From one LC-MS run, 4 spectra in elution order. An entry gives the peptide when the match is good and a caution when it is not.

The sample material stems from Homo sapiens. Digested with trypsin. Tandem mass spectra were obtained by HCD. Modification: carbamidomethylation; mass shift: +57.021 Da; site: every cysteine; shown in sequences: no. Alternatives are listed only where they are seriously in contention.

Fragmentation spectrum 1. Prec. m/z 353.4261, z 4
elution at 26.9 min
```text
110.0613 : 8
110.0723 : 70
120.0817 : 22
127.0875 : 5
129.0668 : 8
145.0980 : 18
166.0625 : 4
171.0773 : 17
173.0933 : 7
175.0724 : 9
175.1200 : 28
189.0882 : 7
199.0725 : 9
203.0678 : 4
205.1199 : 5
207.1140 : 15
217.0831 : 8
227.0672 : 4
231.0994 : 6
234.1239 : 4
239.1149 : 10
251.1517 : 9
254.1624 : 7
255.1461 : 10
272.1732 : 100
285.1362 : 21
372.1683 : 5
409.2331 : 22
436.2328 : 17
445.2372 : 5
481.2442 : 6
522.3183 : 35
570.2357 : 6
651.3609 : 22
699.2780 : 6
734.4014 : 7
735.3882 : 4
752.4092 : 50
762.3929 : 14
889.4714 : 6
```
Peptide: ATDSFHTELHPR (99%)
Matched intensity: 85% | Bonds covered: 8 of 11 | From protein: Dickkopf-like protein 1 (DKKL1, Q9UK85)
Peaks accounted for:
```text
110.0613 : 8 ?
110.0723 : 70 H immonium
120.0817 : 22 F immonium
127.0875 : 5 ?
129.0668 : 8 ?
145.0980 : 18 a2
166.0625 : 4 ?
171.0773 : 17 ?
173.0933 : 7 b2
175.0724 : 9 internal-DS-CO
175.1200 : 28 y1
189.0882 : 7 internal-TD-CO
199.0725 : 9 internal-TD-H2O
203.0678 : 4 internal-DS
205.1199 : 5 y3++
207.1140 : 15 ?
217.0831 : 8 internal-TD
227.0672 : 4 ?
231.0994 : 6 internal-TE
234.1239 : 4 ?
239.1149 : 10 internal-HT
251.1517 : 9 internal-LH
254.1624 : 7 y2-H2O
255.1461 : 10 y2-NH3
272.1732 : 100 y2
285.1362 : 21 internal-FH
372.1683 : 5 internal-SFH
409.2331 : 22 y3
436.2328 : 17 y7-H2O++
445.2372 : 5 y7++
481.2442 : 6 internal-HTEL
522.3183 : 35 y4
570.2357 : 6 ?
651.3609 : 22 y5
699.2780 : 6 ?
734.4014 : 7 y6-H2O
735.3882 : 4 y6-NH3
752.4092 : 50 y6
762.3929 : 14 ?
889.4714 : 6 y7
```

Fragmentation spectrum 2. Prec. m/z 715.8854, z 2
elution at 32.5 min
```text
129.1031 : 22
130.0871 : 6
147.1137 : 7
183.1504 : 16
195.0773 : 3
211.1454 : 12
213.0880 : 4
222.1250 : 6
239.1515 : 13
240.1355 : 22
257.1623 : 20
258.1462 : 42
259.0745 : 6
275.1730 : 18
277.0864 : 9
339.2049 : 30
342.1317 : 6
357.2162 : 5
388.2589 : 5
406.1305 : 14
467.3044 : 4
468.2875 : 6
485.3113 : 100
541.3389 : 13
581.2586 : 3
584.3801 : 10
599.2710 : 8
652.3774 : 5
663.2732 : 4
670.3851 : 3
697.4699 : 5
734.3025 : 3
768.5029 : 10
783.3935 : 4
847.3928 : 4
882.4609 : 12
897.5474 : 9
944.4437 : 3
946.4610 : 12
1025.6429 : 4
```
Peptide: M[Oxidation]EEKEALVPIQK (99%)
Matched intensity: 84% | Bonds covered: 10 of 11 | From protein: Dickkopf-like protein 1 (DKKL1, Q9UK85)
Peaks accounted for:
```text
129.1031 : 22 y1-H2O
130.0871 : 6 y1-NH3
147.1137 : 7 y1
183.1504 : 16 internal-PI-CO
195.0773 : 3 ?
211.1454 : 12 internal-PI
213.0880 : 4 b2-CH4SO
222.1250 : 6 ?
239.1515 : 13 ?
240.1355 : 22 ?
257.1623 : 20 y2-H2O
258.1462 : 42 y2-NH3
259.0745 : 6 b2-H2O
275.1730 : 18 y2
277.0864 : 9 b2
339.2049 : 30 internal-PIQ
342.1317 : 6 b3-CH4SO
357.2162 : 5 ?
388.2589 : 5 y3
406.1305 : 14 b3
467.3044 : 4 y4-H2O
468.2875 : 6 y4-NH3
485.3113 : 100 y4
541.3389 : 13 ?
581.2586 : 3 ?
584.3801 : 10 y5
599.2710 : 8 b5-CH4SO
652.3774 : 5 ?
663.2732 : 4 b5
670.3851 : 3 ?
697.4699 : 5 y6
734.3025 : 3 b6
768.5029 : 10 y7
783.3935 : 4 b7-CH4SO
847.3928 : 4 b7
882.4609 : 12 b8-CH4SO
897.5474 : 9 y8
944.4437 : 3 ?
946.4610 : 12 b8
1025.6429 : 4 y9
```

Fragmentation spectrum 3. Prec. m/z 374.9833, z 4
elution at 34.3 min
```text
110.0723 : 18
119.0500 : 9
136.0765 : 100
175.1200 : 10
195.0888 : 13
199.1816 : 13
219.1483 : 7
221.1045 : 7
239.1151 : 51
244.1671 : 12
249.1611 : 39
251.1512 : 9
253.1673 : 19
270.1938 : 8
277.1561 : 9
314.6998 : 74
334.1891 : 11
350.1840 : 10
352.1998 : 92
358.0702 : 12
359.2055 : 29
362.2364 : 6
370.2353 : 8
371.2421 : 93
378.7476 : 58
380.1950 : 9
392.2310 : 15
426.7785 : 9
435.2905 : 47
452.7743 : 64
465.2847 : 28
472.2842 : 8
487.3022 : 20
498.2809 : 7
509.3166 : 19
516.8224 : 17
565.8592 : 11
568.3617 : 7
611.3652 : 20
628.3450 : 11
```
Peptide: KTHLLYILRPSR (99%)
Matched intensity: 71% | Bonds covered: 7 of 11 | From protein: Dickkopf-like protein 1 (DKKL1, Q9UK85)
Peaks accounted for:
```text
110.0723 : 18 H immonium
119.0500 : 9 ?
136.0765 : 100 Y immonium
175.1200 : 10 y1
195.0888 : 13 ?
199.1816 : 13 ?
219.1483 : 7 ?
221.1045 : 7 internal-TH-H2O
239.1151 : 51 internal-TH
244.1671 : 12 ?
249.1611 : 39 internal-LY-CO
251.1512 : 9 internal-HL
253.1673 : 19 ?
270.1938 : 8 internal-LR
277.1561 : 9 internal-LY
314.6998 : 74 y5++
334.1891 : 11 internal-THL-H2O
350.1840 : 10 b3-NH3
352.1998 : 92 internal-THL
358.0702 : 12 ?
359.2055 : 29 y3
362.2364 : 6 y6-H2O++
370.2353 : 8 ?
371.2421 : 93 y6++
378.7476 : 58 ?
380.1950 : 9 ?
392.2310 : 15 ?
426.7785 : 9 ?
435.2905 : 47 ?
452.7743 : 64 y7++
465.2847 : 28 internal-THLL
472.2842 : 8 ?
487.3022 : 20 ?
498.2809 : 7 y4-NH3
509.3166 : 19 y8++
516.8224 : 17 ?
565.8592 : 11 y9++
568.3617 : 7 ?
611.3652 : 20 y5-NH3
628.3450 : 11 ?
```

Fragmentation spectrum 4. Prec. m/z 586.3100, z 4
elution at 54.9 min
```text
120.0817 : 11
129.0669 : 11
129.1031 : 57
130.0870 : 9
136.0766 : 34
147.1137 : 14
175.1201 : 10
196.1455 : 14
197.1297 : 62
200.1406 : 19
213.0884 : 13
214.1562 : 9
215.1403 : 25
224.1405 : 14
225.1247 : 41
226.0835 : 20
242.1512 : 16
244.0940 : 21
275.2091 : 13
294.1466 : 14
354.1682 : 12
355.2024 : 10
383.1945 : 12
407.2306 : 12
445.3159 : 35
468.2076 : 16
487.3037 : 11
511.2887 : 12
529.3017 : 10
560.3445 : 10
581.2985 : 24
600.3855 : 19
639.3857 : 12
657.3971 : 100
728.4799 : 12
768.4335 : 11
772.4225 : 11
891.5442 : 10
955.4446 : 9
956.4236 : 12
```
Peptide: ELENIIQETEKELDPDGLKK isolated at M+1 (70%); or ELENIIQ[Deamidated]ETEKELDPDGLKK (15%)
From protein: Protein OS-9 (OS9, Q13438)
Peaks accounted for for the leading candidate:
```text
120.0817 : 11 ?
129.0669 : 11 ?
129.1031 : 57 y1-H2O
130.0870 : 9 y1-NH3
136.0766 : 34 ?
147.1137 : 14 y1
175.1201 : 10 ?
196.1455 : 14 ?
197.1297 : 62 ?
200.1406 : 19 ?
213.0884 : 13 internal-DP
214.1562 : 9 internal-IQ-CO
215.1403 : 25 a2
224.1405 : 14 ?
225.1247 : 41 b2-H2O
226.0835 : 20 internal-EN-H2O
242.1512 : 16 internal-IQ
244.0940 : 21 internal-EN
275.2091 : 13 y2
294.1466 : 14 ?
354.1682 : 12 b3-H2O
355.2024 : 10 ?
383.1945 : 12 internal-PDGL
407.2306 : 12 ?
445.3159 : 35 y4
468.2076 : 16 b4-H2O
487.3037 : 11 ?
511.2887 : 12 internal-PDGLK
529.3017 : 10 ?
560.3445 : 10 y5
581.2985 : 24 b5-H2O
600.3855 : 19 ?
639.3857 : 12 y6-H2O
657.3971 : 100 y6
728.4799 : 12 ?
768.4335 : 11 ?
772.4225 : 11 y7
891.5442 : 10 ?
955.4446 : 9 ?
956.4236 : 12 ?
```